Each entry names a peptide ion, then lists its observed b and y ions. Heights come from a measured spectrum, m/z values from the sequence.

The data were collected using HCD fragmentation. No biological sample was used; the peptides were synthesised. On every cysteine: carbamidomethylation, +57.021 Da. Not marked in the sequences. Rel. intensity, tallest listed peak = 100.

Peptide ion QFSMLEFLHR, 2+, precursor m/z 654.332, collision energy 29
```
• 175.119 | 20 <y1>
• 276.134 | 12 <b2>
• 312.178 | 12 <y2>
• 425.262 | 9 <y3>
• 572.330 | 34 <y4>
• 701.373 | 50 <y5>
• 814.457 | 51 <y6>
• 945.497 | 24 <y7>
• 1032.530 | 100 <y8>
```

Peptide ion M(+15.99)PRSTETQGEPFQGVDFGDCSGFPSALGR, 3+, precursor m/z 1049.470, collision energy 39
```
• 175.119 | 43 <y1>
• 232.140 | 23 <y2>
• 345.224 | 8 <y3>
• 416.262 | 14 <y4>
• 502.727 | 6 <b9^2>
• 503.294 | 11 <y5>
• 600.346 | 100 <y6>
• 718.319 | 21 <b6>
• 747.415 | 9 <y7>
• 804.436 | 29 <y8>
• 819.367 | 8 <b7>
• 891.468 | 20 <y9>
• 947.425 | 14 <b8>
• 1004.447 | 12 <b9>
• 1051.499 | 50 <y10>
• 1133.489 | 48 <b10>
• 1166.526 | 13 <y11>
• 1223.547 | 32 <y12>
• 1370.616 | 27 <y13>
• 1485.643 | 31 <y14>
• 1486.645 | 13 <b28^2>
• 1641.733 | 12 <y16>
```

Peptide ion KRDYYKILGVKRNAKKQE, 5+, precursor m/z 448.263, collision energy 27
```
• 148.060 | 45 <y1>
• 200.619 | 36 <b3^2>
• 276.119 | 6 <y2>
• 282.150 | 6 <b4^2>
• 302.177 | 3 <y5^2>
• 323.184 | 4 <b7^3>
• 334.533 | 4 <y8^3>
• 360.878 | 13 <b8^3>
• 363.682 | 8 <b5^2>
• 367.556 | 5 <y9^3>
• 386.563 | 15 <y10^3>
• 400.230 | 42 <b3>
• 404.214 | 7 <y3>
• 424.258 | 40 <y11^3>
• 427.730 | 43 <b6^2>
• 437.249 | 9 <y7^2>
• 461.953 | 45 <y12^3>
• 484.272 | 29 <b7^2>
• 501.296 | 42 <y8^2>
• 504.651 | 56 <y13^3>
• 532.309 | 9 <y4>
• 540.814 | 7 <b8^2>
• 559.005 | 20 <y14^3>
• 569.324 | 8 <b9^2>
• 569.334 | 8 <b14^3>
• 579.341 | 100 <y10^2>
• 612.032 | 5 <b15^3>
• 613.360 | 38 <y15^3>
• 635.883 | 45 <y11^2>
• 654.730 | 4 <b16^3>
• 692.425 | 15 <y12^2>
• 726.357 | 12 <b5>
• 756.473 | 5 <y13^2>
• 854.452 | 2 <b6>
```

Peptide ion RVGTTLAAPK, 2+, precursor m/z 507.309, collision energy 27
```
• 147.113 | 6 <y1>
• 244.166 | 95 <y2>
• 314.692 | 1 <b6^2>
• 315.203 | 12 <y3>
• 350.211 | 8 <b7^2>
• 385.730 | 3 <b8^2>
• 386.240 | 4 <y4>
• 434.256 | 2 <b9^2>
• 515.294 | 2 <b5>
• 600.372 | 1 <y6>
• 628.378 | 7 <b6>
• 699.415 | 20 <b7>
• 758.441 | 1 <y8>
• 770.452 | 100 <b8>
• 857.509 | 2 <y9>
```

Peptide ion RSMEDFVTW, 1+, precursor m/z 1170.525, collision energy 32
```
• 375.181 | 3 <b3>
• 504.223 | 11 <b4>
• 619.250 | 100 <b5>
• 766.319 | 5 <b6>
• 865.387 | 6 <b7>
• 966.435 | 11 <b8>
```

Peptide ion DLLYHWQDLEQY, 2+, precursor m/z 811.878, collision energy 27
```
• 182.081 | 48 <y1>
• 229.118 | 49 <b2>
• 310.140 | 85 <y2>
• 342.202 | 20 <b3>
• 439.182 | 14 <y3>
• 478.735 | 3 <b7^2>
• 505.266 | 3 <b4>
• 536.248 | 33 <b8^2>
• 552.266 | 4 <y4>
• 592.790 | 24 <b9^2>
• 642.325 | 29 <b5>
• 657.312 | 26 <b10^2>
• 667.293 | 1 <y5>
• 721.341 | 5 <b11^2>
• 795.352 | 1 <y6>
• 828.404 | 29 <b6>
• 956.462 | 54 <b7>
• 981.431 | 2 <y7>
• 1071.489 | 99 <b8>
• 1118.490 | 4 <y8>
• 1184.573 | 100 <b9>
• 1281.553 | 4 <y9>
• 1313.616 | 93 <b10>
• 1394.638 | 1 <y10>
• 1441.675 | 4 <b11>
```

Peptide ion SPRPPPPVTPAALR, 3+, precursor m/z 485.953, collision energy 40
```
• 171.100 | 3 <b3^2>
• 175.119 | 47 <y1>
• 185.092 | 6 <b2>
• 219.627 | 69 <b4^2>
• 264.169 | 36 <y5^2>
• 268.153 | 98 <b5^2>
• 288.203 | 5 <y2>
• 314.692 | 2 <y6^2>
• 316.679 | 73 <b6^2>
• 341.193 | 52 <b3>
• 359.240 | 18 <y3>
• 365.206 | 18 <b7^2>
• 430.277 | 36 <y4>
• 438.246 | 51 <b4>
• 461.279 | 1 <y9^2>
• 465.264 | 2 <b9^2>
• 527.330 | 100 <y5>
• 535.299 | 5 <b5>
• 628.378 | 36 <y6>
• 632.352 | 4 <b6>
• 727.446 | 13 <y7>
• 824.499 | 18 <y8>
• 828.473 | 13 <b8>
• 929.520 | 2 <b9>
```

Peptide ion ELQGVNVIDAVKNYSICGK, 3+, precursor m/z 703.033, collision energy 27
```
• 147.113 | 4 <y1>
• 204.134 | 8 <y2>
• 243.134 | 7 <b2>
• 364.165 | 10 <y3>
• 371.193 | 4 <b3>
• 477.249 | 3 <y4>
• 485.245 | 6 <y8^2>
• 534.779 | 2 <y9^2>
• 564.281 | 5 <y5>
• 570.298 | 5 <y10^2>
• 627.811 | 11 <y11^2>
• 684.353 | 31 <y12^2>
• 727.344 | 5 <y6>
• 733.887 | 13 <y13^2>
• 790.909 | 80 <y14^2>
• 840.443 | 14 <y15^2>
• 841.387 | 12 <y7>
• 868.954 | 100 <y16^2>
• 932.983 | 26 <y17^2>
• 969.482 | 10 <y8>
• 1068.551 | 2 <y9>
• 1139.588 | 4 <y10>
• 1254.615 | 10 <y11>
• 1367.699 | 6 <y12>
```

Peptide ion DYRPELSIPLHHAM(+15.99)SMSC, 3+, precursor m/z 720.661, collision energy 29
```
• 179.048 | 100 <y1>
• 266.081 | 62 <y2>
• 397.121 | 4 <y3>
• 431.209 | 4 <b7^2>
• 435.199 | 5 <b3>
• 484.153 | 2 <y4>
• 593.744 | 7 <y10^2>
• 729.878 | 8 <b12^2>
• 765.397 | 16 <b13^2>
• 774.378 | 5 <b6>
• 838.914 | 14 <b14^2>
• 861.410 | 21 <b7>
• 882.430 | 15 <b15^2>
• 947.951 | 11 <b16^2>
• 974.494 | 23 <b8>
• 991.467 | 11 <b17^2>
• 1184.631 | 4 <b10>
• 1186.480 | 8 <y10>
• 1321.690 | 6 <b11>
```

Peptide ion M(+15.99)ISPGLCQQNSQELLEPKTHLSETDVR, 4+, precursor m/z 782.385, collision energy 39
```
• 175.119 | 32 <y1>
• 195.111 | 1 <y3^2>
• 261.127 | 27 <b2>
• 274.187 | 100 <y2>
• 348.159 | 21 <b3>
• 389.214 | 1 <y3>
• 445.212 | 3 <b4>
• 478.743 | 3 <y8^2>
• 490.262 | 6 <y4>
• 502.233 | 7 <b5>
• 529.267 | 1 <y9^2>
• 593.315 | 2 <y10^2>
• 615.317 | 6 <b6>
• 619.305 | 4 <y5>
• 641.841 | 9 <y11^2>
• 706.337 | 20 <y6>
• 775.348 | 2 <b7>
• 819.421 | 17 <y7>
• 903.406 | 2 <b8>
• 913.442 | 2 <b24^3>
• 956.480 | 17 <y8>
• 1057.527 | 13 <y9>
• 1282.675 | 22 <y11>
• 1411.718 | 4 <y12>
• 1524.802 | 2 <y13>
```

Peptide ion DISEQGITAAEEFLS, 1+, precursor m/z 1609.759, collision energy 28
```
• 573.251 | 29 <b5>
• 630.273 | 88 <b6>
• 743.357 | 100 <b7>
• 844.405 | 54 <b8>
• 867.409 | 25 <y8>
• 915.442 | 75 <b9>
• 986.479 | 82 <b10>
• 1115.521 | 40 <b11>
• 1244.564 | 48 <b12>
• 1391.633 | 34 <b13>
```

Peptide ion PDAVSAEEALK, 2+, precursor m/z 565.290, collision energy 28
```
• 147.113 | 10 <y1>
• 213.087 | 49 <b2>
• 260.197 | 5 <y2>
• 284.124 | 65 <b3>
• 331.234 | 7 <y3>
• 383.193 | 33 <b4>
• 460.277 | 6 <y4>
• 470.225 | 5 <b5>
• 541.262 | 2 <b6>
• 589.319 | 6 <y5>
• 660.356 | 16 <y6>
• 670.304 | 2 <b7>
• 747.388 | 100 <y7>
• 846.457 | 30 <y8>
• 870.384 | 5 <b9>
• 917.494 | 47 <y9>
• 983.468 | 2 <b10>
• 1032.521 | 40 <y10>
```

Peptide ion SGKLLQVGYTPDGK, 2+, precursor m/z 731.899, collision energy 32
```
• 145.061 | 2 <b2>
• 147.113 | 4 <y1>
• 204.134 | 41 <y2>
• 273.156 | 28 <b3>
• 319.161 | 8 <y3>
• 386.240 | 70 <b4>
• 416.214 | 100 <y4>
• 499.324 | 30 <b5>
• 517.262 | 29 <y5>
• 524.295 | 1 <b10^2>
• 627.382 | 14 <b6>
• 659.872 | 7 <y12^2>
• 680.325 | 6 <y6>
• 688.383 | 2 <y13^2>
• 726.451 | 14 <b7>
• 737.346 | 49 <y7>
• 836.415 | 36 <y8>
• 964.473 | 21 <y9>
• 1047.583 | 8 <b10>
• 1077.557 | 35 <y10>
• 1190.642 | 16 <y11>
• 1259.663 | 4 <b12>
• 1316.684 | 1 <b13>
```